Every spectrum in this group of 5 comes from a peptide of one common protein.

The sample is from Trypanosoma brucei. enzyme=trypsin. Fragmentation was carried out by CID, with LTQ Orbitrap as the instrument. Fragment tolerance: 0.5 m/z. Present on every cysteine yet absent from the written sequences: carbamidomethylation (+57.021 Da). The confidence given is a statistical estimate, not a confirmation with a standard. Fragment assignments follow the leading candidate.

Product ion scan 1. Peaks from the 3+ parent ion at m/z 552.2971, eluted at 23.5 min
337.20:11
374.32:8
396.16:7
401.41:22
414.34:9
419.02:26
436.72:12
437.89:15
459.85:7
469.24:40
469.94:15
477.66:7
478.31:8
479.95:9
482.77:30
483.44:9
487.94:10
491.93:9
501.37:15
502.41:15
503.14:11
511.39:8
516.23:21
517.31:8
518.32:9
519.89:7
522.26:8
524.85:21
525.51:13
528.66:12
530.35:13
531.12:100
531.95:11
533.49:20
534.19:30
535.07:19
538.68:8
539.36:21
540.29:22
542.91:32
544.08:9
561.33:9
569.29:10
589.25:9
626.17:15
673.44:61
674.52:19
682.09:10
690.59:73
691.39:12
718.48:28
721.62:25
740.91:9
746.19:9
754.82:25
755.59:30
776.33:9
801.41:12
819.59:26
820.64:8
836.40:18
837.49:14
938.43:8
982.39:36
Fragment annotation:
  374.32 y3 +KVK
  503.14 y4 +E
  673.44 y6 +LG
  836.40 y7 +Y
  419.02 y7(2+)
  469.24 y8(2+) +T
  534.19 y9(2+) +E
  569.29 y10(2+) +A
  626.17 y11(2+) +I
  690.59 y12(2+) +E
  518.32 b4
  589.25 b5 +A
  718.48 b6 +E
  982.39 b8 +TY
  491.93 b8(2+)
  754.82 b13(2+) or y13(2+)
  674.52 y6 13C
Call: M[+15.9949]KEIAETYLGEKVK (confidence 99%)

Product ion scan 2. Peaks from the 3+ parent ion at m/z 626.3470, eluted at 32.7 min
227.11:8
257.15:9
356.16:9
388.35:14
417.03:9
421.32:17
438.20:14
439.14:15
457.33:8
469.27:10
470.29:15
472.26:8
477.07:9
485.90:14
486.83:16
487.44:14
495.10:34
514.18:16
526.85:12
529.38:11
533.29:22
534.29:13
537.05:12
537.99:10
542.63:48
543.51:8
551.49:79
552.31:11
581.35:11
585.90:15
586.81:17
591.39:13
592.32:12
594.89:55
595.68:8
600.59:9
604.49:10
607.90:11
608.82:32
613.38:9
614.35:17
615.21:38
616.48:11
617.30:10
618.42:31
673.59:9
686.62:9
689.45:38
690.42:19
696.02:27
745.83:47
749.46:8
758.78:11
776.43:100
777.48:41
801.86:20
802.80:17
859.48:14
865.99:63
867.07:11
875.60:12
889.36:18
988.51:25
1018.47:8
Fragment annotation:
  388.35 y3 +LQK
  487.44 y4 +V
  618.42 y5 +M
  689.45 y6 +A
  776.43 y7 +S
  889.36 y8 +I
  1018.47 y9 +E
  673.59 y12(2+) +TPE
  257.15 b2 +KK
  859.48 b7
  988.51 b8 +E
  495.10 b8(2+)
  551.49 b9(2+) +I
  594.89 b10(2+) +S
  696.02 b12(2+) +AM
  745.83 b13(2+) +V
  865.99 b15(2+) +LQ
  469.27 y4-18
  470.29 y4-17
  801.86 b14(2+) or y14-18(2+)
  690.42 y6 13C
  777.48 y7 13C
Call: KKQFTPEEISAMVLQK (confidence 99%)

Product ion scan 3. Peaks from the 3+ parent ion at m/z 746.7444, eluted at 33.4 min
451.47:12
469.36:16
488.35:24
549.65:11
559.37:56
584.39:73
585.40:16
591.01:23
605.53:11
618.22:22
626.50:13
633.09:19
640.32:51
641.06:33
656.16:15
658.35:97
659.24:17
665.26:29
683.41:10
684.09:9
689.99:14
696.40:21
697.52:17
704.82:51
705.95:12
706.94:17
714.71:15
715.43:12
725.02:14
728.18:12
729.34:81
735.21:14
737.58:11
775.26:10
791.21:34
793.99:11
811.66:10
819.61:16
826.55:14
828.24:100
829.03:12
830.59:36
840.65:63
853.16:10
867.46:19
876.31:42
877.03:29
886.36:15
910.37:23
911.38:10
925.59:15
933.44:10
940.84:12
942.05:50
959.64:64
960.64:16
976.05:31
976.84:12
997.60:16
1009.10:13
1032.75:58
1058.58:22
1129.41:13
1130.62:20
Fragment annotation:
  488.35 y4
  559.37 y5 +A
  658.35 y6 +V
  729.34 y7 +A
  830.59 y8 +T
  959.64 y9 +E
  1058.58 y10 +V
  828.24 y16(2+)
  942.05 y18(2+) +LD
  469.36 b5
  584.39 b6 +D
  910.37 b9 +PND
  640.32 b13(2+)
  704.82 b14(2+) +E
  791.21 b16(2+) +TA
  840.65 b17(2+) +V
  876.31 b18(2+) +A
  940.84 b19(2+) +E
  976.05 b20(2+) +A
  1032.75 b21(2+) +I
  591.01 b12(2+) or y17(3+)
  665.26 y13(2+) or y19-18(3+)
  585.40 b6 13C
  659.24 y6 13C
  911.38 b9 13C
  960.64 y9 13C
Call: LGGKLDPNDKAAVETAVAEAIR (confidence 99%)

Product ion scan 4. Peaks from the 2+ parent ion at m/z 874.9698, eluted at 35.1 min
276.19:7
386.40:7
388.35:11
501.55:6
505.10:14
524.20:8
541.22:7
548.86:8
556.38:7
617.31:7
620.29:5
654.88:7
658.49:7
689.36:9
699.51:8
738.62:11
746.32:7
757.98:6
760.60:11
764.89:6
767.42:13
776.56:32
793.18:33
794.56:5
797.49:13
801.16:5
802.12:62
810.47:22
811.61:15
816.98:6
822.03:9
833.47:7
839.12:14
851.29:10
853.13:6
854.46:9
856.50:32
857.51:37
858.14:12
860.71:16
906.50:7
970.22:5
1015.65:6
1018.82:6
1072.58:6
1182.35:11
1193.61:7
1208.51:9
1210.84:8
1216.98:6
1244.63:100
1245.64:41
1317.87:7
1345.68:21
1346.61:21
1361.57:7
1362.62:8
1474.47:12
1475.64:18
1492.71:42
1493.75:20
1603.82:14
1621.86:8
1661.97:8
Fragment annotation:
  388.35 y3 +LQK
  689.36 y6 +AMV
  776.56 y7 +S
  1244.63 y11
  1345.68 y12 +T
  1492.71 y13 +F
  505.10 b4
  1361.57 b12
  1475.64 y13-17
  1603.82 y14-17
  802.12 b14(2+) or y14-18(2+)
  1245.64 y11 13C
  1346.61 y12 13C
  1493.75 y13 13C
Call: KQFTPEEISAMVLQK (confidence 99%)

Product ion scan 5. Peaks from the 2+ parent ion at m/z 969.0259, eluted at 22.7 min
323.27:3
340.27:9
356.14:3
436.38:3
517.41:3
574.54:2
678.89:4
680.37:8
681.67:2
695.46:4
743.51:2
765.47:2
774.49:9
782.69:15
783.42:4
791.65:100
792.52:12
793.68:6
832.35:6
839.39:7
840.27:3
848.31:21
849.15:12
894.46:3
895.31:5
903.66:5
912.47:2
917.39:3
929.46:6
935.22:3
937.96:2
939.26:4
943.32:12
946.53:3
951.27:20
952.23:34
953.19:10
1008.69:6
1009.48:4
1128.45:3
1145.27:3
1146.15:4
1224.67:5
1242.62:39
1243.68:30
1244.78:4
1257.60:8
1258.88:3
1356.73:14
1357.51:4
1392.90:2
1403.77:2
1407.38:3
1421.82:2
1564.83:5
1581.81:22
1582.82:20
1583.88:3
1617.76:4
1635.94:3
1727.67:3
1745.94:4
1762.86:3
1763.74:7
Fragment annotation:
  517.41 y4
  680.37 y5 +Y
  894.46 y7 +TI
  1008.69 y8 +N
  1242.62 y10 +PH
  1356.73 y11 +N
  678.89 y11(2+)
  1581.81 y13 +PQ
  791.65 y13(2+)
  848.31 y14(2+) +L
  356.14 b3 +NQL
  695.46 b6 +PQN
  929.46 b8 +PH
  1257.60 b11 +NTI
  1762.86 b15
  1224.67 y10-18
  1564.83 y13-17
  782.69 y13-18(2+)
  774.49 b7-18
  912.47 b8-17
  1403.77 b12-17
  1617.76 b14-17
  1745.94 b15-17
  1243.68 y10 13C
  1582.82 y13 13C
Call: NQLPQNPHNTIYTIKR (confidence 99%)

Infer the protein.
Glucose-regulated protein 78, putative (Tb11.02.5450, Q384Q5).

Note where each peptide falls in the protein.
NQLPQNPHNTIYTIKR (85-100), KKQFTPEEISAMVLQK (140-155), KQFTPEEISAMVLQK (141-155), MKEIAETYLGEKVK (156-169), LGGKLDPNDKAAVETAVAEAIR (585-606).

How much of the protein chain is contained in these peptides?
Coverage: 68 of 653 residues, 10%.